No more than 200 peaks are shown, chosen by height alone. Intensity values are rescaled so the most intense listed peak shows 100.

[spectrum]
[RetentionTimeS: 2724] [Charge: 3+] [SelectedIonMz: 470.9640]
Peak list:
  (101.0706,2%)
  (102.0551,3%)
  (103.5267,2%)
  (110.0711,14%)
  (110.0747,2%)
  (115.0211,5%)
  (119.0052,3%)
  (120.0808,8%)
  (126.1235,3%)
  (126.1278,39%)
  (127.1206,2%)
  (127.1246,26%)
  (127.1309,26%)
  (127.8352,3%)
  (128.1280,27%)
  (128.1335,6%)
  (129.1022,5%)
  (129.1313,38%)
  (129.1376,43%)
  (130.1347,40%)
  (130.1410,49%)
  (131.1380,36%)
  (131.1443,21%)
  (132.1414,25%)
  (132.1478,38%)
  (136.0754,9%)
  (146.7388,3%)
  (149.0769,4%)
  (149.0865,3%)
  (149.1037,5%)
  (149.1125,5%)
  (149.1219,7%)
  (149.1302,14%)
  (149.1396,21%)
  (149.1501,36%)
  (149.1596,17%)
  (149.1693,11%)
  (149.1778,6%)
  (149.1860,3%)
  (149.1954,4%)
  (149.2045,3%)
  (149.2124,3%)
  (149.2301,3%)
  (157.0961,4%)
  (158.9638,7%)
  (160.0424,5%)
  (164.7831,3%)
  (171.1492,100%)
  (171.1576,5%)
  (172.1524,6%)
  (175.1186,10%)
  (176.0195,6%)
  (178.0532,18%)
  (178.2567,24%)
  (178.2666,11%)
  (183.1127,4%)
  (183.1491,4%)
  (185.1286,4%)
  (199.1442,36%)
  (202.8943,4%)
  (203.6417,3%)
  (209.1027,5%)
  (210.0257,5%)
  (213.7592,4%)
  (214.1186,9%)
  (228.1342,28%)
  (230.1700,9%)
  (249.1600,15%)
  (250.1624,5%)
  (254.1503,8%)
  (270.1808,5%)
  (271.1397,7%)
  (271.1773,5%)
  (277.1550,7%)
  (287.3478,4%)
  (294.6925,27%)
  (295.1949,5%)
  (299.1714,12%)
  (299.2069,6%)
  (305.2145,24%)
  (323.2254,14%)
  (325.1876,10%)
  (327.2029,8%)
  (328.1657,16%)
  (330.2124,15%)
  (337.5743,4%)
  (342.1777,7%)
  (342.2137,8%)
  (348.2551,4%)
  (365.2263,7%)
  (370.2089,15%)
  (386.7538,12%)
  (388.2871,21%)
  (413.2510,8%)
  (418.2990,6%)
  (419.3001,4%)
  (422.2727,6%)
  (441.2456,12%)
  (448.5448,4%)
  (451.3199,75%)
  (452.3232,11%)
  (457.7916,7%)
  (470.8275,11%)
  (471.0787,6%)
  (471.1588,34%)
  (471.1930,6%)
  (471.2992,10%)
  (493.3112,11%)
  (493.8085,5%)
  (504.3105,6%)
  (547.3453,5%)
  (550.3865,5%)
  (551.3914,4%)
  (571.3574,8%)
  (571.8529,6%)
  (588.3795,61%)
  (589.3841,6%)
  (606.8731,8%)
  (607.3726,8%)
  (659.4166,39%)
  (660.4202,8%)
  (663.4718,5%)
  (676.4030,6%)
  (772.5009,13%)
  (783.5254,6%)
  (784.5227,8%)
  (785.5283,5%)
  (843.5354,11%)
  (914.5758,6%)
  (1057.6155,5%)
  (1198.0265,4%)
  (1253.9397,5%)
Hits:
  VVAGVAAALAHK(tmtpro) (confidence 0.99)
Monoisotopic mass: 1409.8679 Da; Mass error: +1.6 ppm; Bond coverage: 10 of 11; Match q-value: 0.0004; Stretches of unproven order: none
Peaks accounted for:
  451.3199 y1
  588.3795 y2
  294.6925 y2²⁺
  659.4166 y3
  330.2124 y3²⁺
  772.5009 y4
  386.7538 y4²⁺
  843.5354 y5
  422.2727 y5²⁺
  914.5758 y6
  457.7916 y6²⁺
  493.3112 y7²⁺
  571.3574 y9²⁺
  606.8731 y10²⁺
  199.1442 b2
  270.1808 b3
  327.2029 b4
  171.1492 a2
  299.2069 a4
  129.1022 int GV-CO
  157.0961 int GV
  185.1286 int AL
  209.1027 int AH
  214.1186 int AAA
  228.1342 int VAG
  299.1714 int AGVA
  110.0711 imm H
  305.2145 tag ion
  126.1235 reporter
  126.1278 reporter
  127.1206 reporter
  127.1246 reporter
  127.1309 reporter
  128.1280 reporter
  128.1335 reporter
  129.1313 reporter
  129.1376 reporter
  130.1347 reporter
  130.1410 reporter
  131.1380 reporter
  131.1443 reporter
  132.1414 reporter
  132.1478 reporter
  172.1524 a2 13C
  295.1949 y2²⁺ 13C
  452.3232 y1 13C
  493.8085 y7²⁺ 13C
  589.3841 y2 13C
  607.3726 y10²⁺ 13C
  660.4202 y3 13C

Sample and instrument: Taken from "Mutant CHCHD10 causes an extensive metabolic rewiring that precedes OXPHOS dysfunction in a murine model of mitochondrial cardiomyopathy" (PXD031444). The sample material stems from Mus musculus. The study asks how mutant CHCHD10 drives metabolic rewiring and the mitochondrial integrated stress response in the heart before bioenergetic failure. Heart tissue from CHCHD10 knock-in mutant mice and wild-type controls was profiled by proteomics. Conditions of this sample: material: heart. Protease used: trypsin. Spectra were recorded on Orbitrap Fusion Lumos using HCD fragmentation.